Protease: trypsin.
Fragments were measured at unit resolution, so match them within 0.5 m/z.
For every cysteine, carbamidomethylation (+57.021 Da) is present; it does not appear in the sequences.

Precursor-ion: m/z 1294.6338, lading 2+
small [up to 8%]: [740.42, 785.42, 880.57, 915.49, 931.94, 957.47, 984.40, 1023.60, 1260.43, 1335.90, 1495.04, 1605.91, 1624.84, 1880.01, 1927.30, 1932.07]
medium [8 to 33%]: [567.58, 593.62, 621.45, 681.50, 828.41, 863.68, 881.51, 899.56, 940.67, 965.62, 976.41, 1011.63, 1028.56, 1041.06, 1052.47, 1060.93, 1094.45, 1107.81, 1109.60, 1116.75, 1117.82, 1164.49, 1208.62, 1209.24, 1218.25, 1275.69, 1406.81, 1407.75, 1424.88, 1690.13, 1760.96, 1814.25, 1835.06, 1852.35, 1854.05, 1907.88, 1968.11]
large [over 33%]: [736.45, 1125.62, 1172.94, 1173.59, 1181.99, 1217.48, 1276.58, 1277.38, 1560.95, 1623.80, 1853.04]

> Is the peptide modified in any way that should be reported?
Yes, a heavy SILAC label on K10 and a heavy SILAC label on K22.

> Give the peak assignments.
y5+: 567.58
y6+ +N: 681.50
y7+ +F: 828.41
y8+ +H: 965.62
y12+: 1424.88
y13+ +K[Label:13C(6)15N(2)]: 1560.95
y14+ +E: 1690.13
y15+ +Y: 1853.04
y16+ +D: 1968.11
y17++ +L: 1041.06
y18++ +H: 1109.60
y20++ +GA: 1173.59
b6+: 621.45
b7+ +D: 736.45
b8+ +Y: 899.56
b9+ +E: 1028.56
b12+ +K[Label:13C(6)15N(2)]EN: 1407.75
b14+ +SE: 1623.80
b15+ +H: 1760.96
b16+ +F: 1907.88
b19++ +NVE: 1125.62
y12-H2O+: 1406.81
y15-H2O+: 1835.06
b8-H2O+: 881.51
b11-H2O+: 1275.69
b14-H2O+: 1605.91
a16+: 1880.01
b17++ or b9-NH3+: 1011.63
b14+ isotope: 1624.84
y15+ isotope: 1854.05

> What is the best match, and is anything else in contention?
LEGAHLDYEK[Label:13C(6)15N(2)]ENSEHFNVEIAK[Label:13C(6)15N(2)]
P(correct): 0.99

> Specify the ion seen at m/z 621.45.
m/z 621.45 = b6+; the first 6 residues (LEGAHL), charge 1+.

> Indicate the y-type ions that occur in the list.
y5, y6, y7, y8, y12, y13, y14, y15, y16, y17, y18 and y20.

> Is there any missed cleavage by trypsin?
None present.

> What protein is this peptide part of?
DNA-directed RNA polymerase subunit epsilon (rpoY, Q931U1), residues 51 to 72.